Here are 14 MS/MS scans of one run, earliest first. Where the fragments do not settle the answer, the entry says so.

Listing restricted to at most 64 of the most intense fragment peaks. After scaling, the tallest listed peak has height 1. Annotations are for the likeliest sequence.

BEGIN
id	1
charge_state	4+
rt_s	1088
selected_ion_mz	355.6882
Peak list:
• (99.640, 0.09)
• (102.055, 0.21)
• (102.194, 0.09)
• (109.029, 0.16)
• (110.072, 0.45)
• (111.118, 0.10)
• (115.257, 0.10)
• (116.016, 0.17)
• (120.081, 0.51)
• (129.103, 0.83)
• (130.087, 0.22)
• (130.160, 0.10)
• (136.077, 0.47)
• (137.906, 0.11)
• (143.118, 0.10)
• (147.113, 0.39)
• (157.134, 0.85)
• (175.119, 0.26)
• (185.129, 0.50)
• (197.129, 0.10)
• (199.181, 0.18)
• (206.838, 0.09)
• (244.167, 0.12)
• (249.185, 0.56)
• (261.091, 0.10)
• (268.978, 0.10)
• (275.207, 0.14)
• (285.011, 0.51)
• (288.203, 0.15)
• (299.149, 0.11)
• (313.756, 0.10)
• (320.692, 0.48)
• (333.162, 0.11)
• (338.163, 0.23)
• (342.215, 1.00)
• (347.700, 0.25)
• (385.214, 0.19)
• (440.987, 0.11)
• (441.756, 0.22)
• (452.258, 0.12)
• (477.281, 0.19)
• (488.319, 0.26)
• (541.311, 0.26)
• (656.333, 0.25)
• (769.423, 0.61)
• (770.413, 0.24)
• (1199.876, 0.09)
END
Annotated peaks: none made
Top hit: no reliable match
Precursor neutral mass: 1418.724 Da

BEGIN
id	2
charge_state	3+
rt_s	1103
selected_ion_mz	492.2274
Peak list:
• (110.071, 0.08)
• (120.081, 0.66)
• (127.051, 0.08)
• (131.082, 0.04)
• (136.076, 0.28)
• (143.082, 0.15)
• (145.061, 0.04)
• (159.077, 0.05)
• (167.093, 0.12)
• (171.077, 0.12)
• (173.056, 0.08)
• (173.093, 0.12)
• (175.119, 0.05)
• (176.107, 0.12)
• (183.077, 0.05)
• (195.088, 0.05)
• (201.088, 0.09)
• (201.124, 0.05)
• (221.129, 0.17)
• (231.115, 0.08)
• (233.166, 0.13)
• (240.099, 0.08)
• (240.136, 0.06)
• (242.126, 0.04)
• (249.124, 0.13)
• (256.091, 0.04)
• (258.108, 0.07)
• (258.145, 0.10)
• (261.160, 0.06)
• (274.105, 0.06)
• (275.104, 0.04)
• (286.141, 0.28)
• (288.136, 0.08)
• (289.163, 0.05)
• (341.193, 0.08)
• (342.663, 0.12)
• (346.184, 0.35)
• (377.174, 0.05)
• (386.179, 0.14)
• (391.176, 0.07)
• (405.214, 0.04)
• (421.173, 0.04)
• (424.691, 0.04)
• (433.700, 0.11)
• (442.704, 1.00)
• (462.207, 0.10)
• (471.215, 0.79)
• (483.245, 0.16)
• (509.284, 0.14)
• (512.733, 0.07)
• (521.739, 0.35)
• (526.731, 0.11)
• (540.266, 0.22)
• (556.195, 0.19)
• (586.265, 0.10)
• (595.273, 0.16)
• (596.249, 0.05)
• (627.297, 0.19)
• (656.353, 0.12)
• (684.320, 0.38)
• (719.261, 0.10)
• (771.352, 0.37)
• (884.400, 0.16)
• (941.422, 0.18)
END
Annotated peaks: none made
Top hit: none found
Precursor neutral mass: 1473.660 Da

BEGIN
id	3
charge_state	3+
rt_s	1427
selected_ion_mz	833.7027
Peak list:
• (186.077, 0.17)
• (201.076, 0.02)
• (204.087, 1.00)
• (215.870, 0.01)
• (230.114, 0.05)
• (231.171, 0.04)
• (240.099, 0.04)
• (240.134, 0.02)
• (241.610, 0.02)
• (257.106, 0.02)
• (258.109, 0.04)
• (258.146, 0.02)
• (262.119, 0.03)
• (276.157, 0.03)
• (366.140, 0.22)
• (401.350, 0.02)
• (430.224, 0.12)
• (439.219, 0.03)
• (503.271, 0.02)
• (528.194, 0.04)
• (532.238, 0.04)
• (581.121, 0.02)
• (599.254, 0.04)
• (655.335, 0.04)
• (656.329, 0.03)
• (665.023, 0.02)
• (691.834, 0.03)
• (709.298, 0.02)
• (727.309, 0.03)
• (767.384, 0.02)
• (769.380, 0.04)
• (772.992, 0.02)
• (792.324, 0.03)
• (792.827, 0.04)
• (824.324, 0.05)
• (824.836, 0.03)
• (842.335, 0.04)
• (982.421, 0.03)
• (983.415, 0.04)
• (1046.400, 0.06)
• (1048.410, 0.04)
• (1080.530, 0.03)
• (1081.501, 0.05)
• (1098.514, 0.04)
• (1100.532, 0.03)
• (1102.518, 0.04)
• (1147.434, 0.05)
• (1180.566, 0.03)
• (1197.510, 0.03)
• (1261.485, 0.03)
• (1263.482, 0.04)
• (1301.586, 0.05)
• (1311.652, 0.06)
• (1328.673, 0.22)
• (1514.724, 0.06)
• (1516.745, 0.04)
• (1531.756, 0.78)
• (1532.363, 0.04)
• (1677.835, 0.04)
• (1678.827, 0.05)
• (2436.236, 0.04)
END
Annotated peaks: none made
Top hit: no peptide assigned
Precursor neutral mass: 2498.086 Da
A peptide near this m/z would explain some peaks: QEFNTGM[Oxidation]DQC[Carbamidomethyl]YEK, charge 2, m/z 833.33; its peaks: b2 258.109, y2 276.157, y3 439.219, y4 599.254, y5 727.309, b7 824.324, y6 842.335, y9 1147.434, y10 1261.485

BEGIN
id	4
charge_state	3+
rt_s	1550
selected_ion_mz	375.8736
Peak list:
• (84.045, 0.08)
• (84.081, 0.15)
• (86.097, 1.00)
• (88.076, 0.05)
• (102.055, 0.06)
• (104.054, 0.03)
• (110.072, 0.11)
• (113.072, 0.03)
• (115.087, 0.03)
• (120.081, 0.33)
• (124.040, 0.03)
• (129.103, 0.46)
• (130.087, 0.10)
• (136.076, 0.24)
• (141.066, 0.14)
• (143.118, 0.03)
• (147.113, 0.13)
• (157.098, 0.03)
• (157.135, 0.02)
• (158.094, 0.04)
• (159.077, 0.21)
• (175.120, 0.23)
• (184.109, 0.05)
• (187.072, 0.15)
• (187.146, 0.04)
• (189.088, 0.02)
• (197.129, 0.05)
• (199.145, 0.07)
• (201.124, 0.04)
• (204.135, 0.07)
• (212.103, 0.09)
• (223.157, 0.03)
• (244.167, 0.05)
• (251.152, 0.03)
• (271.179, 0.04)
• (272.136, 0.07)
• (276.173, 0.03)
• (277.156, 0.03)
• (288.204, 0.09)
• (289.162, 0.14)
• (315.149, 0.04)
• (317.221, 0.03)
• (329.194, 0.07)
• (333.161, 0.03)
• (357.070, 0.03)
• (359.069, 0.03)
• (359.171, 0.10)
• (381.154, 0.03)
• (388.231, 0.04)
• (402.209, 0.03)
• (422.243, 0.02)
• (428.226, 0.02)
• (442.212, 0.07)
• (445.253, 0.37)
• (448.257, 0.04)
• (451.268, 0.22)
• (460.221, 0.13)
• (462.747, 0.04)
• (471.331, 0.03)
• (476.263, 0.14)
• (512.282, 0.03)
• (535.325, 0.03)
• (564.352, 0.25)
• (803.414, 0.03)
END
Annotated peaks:
  147.113 y1
  317.221 y3
  448.257 y4
  251.152 b2
  129.103 y1-H2O
  130.087 y1-NH3
  223.157 a2
  84.045 E-H2O immonium
  84.081 K-NH3 immonium
  86.097 L/I immonium
  102.055 E immonium
  104.054 M immonium
  110.072 H immonium
Top hit: HIVEAGAMGLK (40%)
Precursor neutral mass: 1124.599 Da

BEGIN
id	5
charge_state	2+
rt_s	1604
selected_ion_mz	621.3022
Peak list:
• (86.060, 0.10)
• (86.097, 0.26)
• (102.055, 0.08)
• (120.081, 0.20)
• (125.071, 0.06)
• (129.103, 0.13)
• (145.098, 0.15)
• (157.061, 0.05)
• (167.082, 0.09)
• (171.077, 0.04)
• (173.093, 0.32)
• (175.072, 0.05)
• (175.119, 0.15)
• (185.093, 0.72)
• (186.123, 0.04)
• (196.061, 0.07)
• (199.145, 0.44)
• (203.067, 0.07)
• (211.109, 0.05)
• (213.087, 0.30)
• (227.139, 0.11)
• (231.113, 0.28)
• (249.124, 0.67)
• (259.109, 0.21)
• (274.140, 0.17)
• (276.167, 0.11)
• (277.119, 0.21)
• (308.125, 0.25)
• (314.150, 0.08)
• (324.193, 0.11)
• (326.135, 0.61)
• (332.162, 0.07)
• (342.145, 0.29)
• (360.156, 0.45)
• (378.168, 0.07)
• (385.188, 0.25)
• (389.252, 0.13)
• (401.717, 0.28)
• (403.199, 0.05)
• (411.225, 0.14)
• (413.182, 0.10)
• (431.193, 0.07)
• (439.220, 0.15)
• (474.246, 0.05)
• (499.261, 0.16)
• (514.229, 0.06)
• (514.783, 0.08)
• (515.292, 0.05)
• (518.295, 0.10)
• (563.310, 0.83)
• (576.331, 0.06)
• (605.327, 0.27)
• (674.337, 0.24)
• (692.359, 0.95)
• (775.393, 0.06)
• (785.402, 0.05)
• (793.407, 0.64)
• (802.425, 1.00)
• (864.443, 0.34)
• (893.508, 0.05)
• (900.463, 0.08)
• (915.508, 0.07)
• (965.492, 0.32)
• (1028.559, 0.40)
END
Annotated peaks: none made
Top hit: none found
Precursor neutral mass: 1240.590 Da

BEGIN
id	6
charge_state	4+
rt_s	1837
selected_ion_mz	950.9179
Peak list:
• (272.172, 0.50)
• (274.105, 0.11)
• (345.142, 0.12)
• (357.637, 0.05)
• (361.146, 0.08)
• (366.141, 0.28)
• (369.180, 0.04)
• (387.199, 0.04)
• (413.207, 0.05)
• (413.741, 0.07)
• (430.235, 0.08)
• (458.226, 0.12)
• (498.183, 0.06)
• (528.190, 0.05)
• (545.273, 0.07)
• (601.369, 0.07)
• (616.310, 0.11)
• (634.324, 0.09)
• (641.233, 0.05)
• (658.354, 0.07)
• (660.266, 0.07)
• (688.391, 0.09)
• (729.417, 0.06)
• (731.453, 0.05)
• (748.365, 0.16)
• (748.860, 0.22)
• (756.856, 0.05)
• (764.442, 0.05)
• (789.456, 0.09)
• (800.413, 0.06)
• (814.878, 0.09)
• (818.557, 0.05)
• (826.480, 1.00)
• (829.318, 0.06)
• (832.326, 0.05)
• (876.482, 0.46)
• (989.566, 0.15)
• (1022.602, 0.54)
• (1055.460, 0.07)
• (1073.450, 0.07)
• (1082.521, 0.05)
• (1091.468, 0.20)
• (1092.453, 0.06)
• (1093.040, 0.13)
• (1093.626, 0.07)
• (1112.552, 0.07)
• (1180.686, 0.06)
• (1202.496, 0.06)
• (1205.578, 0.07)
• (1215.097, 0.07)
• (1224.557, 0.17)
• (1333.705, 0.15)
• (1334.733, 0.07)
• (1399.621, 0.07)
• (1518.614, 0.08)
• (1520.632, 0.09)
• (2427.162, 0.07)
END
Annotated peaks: none made
Top hit: no confident match
Precursor neutral mass: 3799.642 Da

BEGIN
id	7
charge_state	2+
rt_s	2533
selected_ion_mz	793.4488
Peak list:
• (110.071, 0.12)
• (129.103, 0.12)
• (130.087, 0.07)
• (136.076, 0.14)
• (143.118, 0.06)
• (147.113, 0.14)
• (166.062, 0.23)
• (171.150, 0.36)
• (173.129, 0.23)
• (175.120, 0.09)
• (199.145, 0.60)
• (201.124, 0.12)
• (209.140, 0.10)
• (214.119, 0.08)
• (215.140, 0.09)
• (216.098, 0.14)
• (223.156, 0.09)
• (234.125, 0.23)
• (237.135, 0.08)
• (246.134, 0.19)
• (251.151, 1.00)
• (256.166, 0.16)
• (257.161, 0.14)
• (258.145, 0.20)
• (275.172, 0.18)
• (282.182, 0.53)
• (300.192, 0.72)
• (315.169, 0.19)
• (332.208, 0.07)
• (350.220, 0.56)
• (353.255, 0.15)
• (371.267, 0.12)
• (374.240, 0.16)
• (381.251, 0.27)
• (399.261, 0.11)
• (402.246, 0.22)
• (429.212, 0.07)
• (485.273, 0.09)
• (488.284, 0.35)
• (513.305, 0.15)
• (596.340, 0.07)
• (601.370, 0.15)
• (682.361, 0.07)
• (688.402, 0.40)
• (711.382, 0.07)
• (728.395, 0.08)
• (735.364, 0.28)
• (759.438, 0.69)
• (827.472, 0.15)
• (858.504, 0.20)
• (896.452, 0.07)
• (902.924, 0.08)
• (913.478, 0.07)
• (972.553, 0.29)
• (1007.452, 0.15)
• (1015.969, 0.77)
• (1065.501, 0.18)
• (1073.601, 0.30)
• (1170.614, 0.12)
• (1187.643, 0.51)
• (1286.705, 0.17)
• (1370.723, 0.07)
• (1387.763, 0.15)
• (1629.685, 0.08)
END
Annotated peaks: none made
Top hit: no peptide assigned
Precursor neutral mass: 1584.883 Da

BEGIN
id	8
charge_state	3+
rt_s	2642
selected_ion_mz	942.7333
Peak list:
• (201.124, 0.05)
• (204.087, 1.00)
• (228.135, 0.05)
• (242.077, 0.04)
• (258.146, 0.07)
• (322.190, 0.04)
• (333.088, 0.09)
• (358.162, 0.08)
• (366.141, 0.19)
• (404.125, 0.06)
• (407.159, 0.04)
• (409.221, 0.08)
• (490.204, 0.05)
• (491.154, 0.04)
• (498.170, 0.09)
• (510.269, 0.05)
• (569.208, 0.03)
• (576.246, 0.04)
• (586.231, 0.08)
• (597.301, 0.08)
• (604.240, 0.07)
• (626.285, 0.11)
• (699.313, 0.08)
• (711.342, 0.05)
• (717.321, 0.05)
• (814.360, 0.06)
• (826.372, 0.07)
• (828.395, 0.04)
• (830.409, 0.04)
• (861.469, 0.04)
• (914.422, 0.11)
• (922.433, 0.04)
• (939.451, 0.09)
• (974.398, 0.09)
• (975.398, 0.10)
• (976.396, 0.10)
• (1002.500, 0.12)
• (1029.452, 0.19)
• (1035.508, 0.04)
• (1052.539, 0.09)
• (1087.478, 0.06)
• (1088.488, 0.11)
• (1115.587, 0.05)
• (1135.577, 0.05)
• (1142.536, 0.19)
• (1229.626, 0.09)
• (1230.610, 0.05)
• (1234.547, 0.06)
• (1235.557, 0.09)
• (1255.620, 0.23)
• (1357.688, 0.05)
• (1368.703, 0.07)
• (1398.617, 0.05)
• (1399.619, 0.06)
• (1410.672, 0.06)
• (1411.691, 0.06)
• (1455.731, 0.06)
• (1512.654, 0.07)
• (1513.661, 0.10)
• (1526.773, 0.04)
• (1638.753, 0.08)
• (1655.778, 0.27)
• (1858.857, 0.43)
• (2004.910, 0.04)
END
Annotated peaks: none made
Top hit: no confident match
Precursor neutral mass: 2825.178 Da

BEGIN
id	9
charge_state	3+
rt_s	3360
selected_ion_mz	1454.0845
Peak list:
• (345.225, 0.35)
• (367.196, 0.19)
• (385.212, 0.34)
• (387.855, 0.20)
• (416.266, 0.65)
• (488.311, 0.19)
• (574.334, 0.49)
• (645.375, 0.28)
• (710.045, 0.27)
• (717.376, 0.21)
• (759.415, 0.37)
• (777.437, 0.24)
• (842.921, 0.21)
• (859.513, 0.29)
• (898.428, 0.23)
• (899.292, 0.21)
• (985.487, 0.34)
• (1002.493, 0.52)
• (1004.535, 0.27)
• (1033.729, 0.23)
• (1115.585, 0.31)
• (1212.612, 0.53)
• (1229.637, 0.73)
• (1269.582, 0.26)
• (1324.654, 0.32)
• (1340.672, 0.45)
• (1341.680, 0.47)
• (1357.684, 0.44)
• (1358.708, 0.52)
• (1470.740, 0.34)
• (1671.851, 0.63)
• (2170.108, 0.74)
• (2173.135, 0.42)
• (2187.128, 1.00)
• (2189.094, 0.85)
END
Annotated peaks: none made
Top hit: no confident match
Precursor neutral mass: 4359.232 Da

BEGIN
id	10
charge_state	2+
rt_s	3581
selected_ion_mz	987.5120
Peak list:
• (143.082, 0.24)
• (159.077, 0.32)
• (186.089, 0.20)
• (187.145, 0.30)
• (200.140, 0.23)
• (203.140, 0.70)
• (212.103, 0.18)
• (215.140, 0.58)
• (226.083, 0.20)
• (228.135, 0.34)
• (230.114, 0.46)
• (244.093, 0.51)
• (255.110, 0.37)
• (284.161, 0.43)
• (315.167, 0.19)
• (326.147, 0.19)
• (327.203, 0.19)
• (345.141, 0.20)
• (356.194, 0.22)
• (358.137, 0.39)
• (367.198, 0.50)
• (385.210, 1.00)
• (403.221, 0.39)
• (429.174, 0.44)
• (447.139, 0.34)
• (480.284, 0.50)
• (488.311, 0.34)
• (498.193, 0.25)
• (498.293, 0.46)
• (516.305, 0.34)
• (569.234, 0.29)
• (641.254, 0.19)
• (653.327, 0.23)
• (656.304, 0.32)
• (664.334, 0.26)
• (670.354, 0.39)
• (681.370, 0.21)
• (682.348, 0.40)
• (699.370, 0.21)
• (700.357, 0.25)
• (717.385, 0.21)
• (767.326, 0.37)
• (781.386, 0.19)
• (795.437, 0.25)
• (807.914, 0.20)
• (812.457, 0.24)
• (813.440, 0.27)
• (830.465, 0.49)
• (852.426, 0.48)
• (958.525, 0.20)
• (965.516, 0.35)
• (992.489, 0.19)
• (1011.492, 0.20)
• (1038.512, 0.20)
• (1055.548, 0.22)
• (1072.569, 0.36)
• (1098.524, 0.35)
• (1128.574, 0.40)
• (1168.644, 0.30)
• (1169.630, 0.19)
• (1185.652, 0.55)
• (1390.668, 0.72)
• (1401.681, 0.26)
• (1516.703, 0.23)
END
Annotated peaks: none made
Top hit: no reliable match
Precursor neutral mass: 1973.009 Da

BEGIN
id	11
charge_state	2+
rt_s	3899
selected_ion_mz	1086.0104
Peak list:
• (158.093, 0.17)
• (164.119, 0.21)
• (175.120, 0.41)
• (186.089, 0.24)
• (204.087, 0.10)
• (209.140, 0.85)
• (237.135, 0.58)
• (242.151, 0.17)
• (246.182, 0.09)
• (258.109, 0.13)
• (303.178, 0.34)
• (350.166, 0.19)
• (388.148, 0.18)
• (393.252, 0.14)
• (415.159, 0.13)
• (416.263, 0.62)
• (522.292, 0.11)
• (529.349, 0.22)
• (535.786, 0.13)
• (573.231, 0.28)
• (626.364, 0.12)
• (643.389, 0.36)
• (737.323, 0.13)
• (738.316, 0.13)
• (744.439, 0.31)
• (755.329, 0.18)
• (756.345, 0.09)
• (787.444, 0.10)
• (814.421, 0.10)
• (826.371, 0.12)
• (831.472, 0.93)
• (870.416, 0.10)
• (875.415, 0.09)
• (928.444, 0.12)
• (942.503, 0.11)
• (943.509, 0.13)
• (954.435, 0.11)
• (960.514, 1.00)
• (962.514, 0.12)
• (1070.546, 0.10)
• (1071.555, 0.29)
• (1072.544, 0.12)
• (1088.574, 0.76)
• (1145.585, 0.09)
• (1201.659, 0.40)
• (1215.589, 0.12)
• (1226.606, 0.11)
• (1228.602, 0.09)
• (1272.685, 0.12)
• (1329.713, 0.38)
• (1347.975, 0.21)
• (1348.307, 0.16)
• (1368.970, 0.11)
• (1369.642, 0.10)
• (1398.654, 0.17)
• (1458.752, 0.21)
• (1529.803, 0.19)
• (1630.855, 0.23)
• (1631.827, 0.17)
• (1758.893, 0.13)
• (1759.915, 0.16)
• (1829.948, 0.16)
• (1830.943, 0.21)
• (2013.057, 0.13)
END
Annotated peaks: none made
Top hit: unknown
Precursor neutral mass: 2170.006 Da

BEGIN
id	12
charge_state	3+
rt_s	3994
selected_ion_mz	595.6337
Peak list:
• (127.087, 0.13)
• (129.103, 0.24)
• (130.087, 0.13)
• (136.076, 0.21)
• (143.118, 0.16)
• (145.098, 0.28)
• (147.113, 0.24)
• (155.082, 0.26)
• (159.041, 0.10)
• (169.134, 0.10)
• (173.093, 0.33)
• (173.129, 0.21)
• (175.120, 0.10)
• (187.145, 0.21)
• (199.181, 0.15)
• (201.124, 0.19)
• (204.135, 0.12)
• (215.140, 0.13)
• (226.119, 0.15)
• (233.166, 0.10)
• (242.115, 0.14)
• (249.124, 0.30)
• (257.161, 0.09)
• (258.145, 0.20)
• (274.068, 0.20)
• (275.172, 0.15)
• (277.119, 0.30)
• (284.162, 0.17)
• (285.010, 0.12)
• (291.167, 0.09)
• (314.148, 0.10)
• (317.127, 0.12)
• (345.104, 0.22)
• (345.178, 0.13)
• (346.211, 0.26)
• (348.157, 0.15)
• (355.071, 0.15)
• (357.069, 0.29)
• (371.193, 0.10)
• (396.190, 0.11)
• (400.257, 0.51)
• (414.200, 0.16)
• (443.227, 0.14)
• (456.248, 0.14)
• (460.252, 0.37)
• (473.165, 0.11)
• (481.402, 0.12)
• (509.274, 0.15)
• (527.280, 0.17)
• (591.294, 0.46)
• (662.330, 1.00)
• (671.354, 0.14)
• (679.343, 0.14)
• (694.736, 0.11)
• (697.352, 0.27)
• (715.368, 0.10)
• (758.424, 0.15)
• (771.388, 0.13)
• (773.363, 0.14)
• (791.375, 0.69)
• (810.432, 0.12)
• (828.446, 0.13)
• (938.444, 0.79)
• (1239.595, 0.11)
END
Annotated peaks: none made
Top hit: none found
Precursor neutral mass: 1783.879 Da

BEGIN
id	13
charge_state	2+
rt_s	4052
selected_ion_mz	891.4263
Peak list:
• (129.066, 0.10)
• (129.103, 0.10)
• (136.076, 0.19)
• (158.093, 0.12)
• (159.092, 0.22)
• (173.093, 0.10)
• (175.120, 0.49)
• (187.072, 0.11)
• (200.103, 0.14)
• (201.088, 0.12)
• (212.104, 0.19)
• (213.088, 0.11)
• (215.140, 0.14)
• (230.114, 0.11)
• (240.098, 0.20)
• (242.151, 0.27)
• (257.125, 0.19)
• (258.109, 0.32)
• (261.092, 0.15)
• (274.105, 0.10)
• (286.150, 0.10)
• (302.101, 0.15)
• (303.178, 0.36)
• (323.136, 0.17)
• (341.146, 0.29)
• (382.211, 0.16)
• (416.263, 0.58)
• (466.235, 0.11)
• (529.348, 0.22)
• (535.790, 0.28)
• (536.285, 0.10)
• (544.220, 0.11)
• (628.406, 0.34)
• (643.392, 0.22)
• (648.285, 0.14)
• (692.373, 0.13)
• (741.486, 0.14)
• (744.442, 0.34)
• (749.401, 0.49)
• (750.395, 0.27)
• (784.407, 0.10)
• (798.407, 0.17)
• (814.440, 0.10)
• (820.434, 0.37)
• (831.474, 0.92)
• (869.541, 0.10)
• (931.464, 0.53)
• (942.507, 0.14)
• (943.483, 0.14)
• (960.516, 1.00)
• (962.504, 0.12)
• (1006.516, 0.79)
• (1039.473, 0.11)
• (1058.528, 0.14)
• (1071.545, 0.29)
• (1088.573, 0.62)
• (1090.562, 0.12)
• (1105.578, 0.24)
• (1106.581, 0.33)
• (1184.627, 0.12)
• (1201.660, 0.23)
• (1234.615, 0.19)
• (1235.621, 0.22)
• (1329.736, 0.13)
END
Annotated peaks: none made
Top hit: no reliable match
Precursor neutral mass: 1780.838 Da
A peptide near this m/z would explain some peaks: MEGDLEVWAGPLSGYR, charge 2, m/z 890.42; its peaks: y1 175.120, b2 261.092, y6 692.373, y8 820.434, y9 1006.516, y10 1105.578, y11 1234.615

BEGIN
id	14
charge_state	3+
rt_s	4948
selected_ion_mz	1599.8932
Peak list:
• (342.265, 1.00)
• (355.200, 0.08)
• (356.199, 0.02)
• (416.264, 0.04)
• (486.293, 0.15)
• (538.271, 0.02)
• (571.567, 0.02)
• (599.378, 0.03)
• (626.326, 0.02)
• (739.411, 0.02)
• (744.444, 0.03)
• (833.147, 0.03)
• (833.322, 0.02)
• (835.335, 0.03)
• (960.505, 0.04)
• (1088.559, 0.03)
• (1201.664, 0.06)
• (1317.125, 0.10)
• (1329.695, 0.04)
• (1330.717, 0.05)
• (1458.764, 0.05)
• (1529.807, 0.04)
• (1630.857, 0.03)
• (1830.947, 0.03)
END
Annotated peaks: none made
Top hit: unassigned
Precursor neutral mass: 4796.658 Da

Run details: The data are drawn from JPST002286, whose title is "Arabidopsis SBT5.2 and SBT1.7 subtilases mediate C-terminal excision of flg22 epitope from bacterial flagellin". Conditions of this sample: organism: Arabidopsis thaliana; strain: Columbia; material: submerged culture medium; genotype: wild type; medium: B5 liquid medium with 1% sucrose; extract: Lys-C/trypsin digest. Proteins were subjected to digestion with trypsin. The mass spectrometer used was Q Exactive, with HCD as the fragmentation method.